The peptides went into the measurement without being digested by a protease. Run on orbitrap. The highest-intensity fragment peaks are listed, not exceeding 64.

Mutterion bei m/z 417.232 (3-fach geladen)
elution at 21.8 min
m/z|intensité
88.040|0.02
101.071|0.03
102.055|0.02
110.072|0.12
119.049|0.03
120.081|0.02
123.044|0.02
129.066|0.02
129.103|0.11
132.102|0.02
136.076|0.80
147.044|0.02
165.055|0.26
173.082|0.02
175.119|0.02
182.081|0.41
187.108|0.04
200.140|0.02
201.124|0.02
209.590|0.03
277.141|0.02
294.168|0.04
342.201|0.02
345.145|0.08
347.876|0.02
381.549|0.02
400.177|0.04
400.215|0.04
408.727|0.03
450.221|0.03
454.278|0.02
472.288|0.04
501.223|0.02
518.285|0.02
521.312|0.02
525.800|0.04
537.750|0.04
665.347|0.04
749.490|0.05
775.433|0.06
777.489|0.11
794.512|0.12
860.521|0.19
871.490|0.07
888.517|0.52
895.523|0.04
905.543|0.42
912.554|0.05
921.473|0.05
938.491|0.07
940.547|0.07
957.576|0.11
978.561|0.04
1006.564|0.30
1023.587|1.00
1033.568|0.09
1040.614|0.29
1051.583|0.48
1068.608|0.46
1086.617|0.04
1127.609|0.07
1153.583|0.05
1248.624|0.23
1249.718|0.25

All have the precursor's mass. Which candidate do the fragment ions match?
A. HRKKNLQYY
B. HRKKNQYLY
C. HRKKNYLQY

The answer is A.

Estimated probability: 99%
Peaks accounted for:
y1	182.081
y2	345.145
b2	294.168
b6	777.489
b7	905.543
b8	1068.608
b2-NH3	277.141
b7-NH3	888.517
b8-NH3	1051.583
b8-H2O 2+	525.800
a6	749.490
a8	1040.614
Q immonium	101.071
H immonium	110.072
Y immonium	136.076